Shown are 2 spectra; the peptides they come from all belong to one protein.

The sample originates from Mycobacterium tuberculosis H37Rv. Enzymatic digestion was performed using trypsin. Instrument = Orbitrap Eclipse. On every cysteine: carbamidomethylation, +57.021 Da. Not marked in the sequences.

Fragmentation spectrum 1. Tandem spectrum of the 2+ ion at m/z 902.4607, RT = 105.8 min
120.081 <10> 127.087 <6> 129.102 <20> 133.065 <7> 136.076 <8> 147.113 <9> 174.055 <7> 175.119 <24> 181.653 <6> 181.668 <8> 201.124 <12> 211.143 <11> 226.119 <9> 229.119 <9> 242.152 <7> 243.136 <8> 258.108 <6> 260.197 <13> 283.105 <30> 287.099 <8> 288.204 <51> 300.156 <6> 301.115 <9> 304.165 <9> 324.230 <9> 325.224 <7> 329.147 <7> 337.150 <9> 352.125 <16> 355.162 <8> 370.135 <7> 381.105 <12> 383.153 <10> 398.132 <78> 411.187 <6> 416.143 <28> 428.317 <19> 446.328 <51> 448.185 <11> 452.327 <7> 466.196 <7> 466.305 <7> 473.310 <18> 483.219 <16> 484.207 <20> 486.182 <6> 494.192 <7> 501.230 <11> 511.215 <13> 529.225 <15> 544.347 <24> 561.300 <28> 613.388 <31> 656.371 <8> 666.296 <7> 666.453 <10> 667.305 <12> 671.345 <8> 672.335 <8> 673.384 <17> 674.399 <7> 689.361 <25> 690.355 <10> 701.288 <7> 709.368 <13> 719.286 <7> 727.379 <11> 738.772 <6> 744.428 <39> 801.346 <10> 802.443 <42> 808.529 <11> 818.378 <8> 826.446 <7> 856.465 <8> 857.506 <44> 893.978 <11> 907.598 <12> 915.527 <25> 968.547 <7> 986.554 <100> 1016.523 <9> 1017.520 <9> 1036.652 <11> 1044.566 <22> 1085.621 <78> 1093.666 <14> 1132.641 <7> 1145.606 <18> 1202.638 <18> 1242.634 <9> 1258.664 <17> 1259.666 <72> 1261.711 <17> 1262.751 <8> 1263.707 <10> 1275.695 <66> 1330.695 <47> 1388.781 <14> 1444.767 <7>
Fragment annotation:
147.113,y1 +K
260.197,y2 +L
473.310,y4 +NV
544.347,y5 +A
673.384,y6 +E
744.428,y7 +A
857.506,y8 +L
986.554,y9 +E
1085.621,y10 +V
1275.695,y11 +W[Trp->Kynurenin]
1388.781,y12 +L
301.115,b3 +EGN
416.143,b4 +D
529.225,b5 +L
129.102,y1-H2O
968.547,y9-H2O
1258.664,y11-NH3
283.105,b3-H2O
398.132,b4-H2O
511.215,b5-H2O
701.288,b6-H2O
801.346,b7-NH3
501.230,a5
287.099,GND internal
Proposed sequence: EGNDLW[Trp->Kynurenin]VELAEANVLK
Confidence in the match: 0.90

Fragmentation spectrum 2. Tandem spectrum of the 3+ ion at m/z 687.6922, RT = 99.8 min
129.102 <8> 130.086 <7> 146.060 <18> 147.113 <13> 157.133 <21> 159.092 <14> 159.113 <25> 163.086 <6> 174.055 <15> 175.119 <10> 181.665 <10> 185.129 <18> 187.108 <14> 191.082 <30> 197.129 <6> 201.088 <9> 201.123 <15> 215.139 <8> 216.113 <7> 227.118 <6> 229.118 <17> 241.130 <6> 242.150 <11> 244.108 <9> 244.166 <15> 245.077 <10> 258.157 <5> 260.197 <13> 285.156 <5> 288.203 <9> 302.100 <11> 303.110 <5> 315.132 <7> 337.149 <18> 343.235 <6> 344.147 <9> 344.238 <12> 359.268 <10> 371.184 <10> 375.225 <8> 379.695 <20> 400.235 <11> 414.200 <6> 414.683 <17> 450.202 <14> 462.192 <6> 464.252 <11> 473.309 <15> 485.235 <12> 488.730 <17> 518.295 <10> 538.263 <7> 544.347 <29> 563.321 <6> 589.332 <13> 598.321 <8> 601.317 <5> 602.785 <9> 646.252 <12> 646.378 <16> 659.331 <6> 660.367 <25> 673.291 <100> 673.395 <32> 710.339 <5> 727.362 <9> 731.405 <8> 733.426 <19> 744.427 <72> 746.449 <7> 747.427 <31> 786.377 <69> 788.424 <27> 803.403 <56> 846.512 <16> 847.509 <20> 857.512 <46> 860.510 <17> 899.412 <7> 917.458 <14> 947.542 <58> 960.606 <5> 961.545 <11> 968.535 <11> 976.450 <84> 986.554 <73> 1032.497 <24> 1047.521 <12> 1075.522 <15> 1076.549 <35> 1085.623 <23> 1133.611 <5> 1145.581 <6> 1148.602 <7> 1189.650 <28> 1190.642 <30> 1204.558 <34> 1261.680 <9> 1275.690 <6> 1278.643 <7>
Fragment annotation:
147.113,y1 +K
260.197,y2 +L
359.268,y3 +V
473.309,y4 +N
544.347,y5 +A
673.395,y6 +E
744.427,y7 +A
857.512,y8 +L
986.554,y9 +E
1085.623,y10 +V
1275.690,y11 +W[Trp->Kynurenin]
258.157,b2 +TR
673.291,b6
337.149,b6²⁺
786.377,b7 +L
976.450,b8 +W[Trp->Kynurenin]
488.730,b8²⁺
1075.522,b9 +V
538.263,b9²⁺
1204.558,b10 +E
602.785,b10²⁺
659.331,b11²⁺ +L
129.102,y1-H2O
130.086,y1-NH3
968.535,y9-H2O
241.130,b2-NH3
1047.521,a9
157.133,LA-CO internal
185.129,LA internal
201.088,AE internal
201.123,DL-CO internal
229.118,DL internal
285.156,ANV internal
315.132,EAN internal
414.200,EANV internal
159.092,W immonium
Proposed sequence: TREGNDLW[Trp->Kynurenin]VELAEANVLK
Confidence in the match: 0.90

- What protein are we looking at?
  ATP synthase subunit beta (atpD, P9WPU5).

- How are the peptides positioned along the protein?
  TREGNDLWVELAEANVLK (205-222), EGNDLWVELAEANVLK (207-222).

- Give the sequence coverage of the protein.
  The peptides include 18 of the 486 residues of the protein (4%).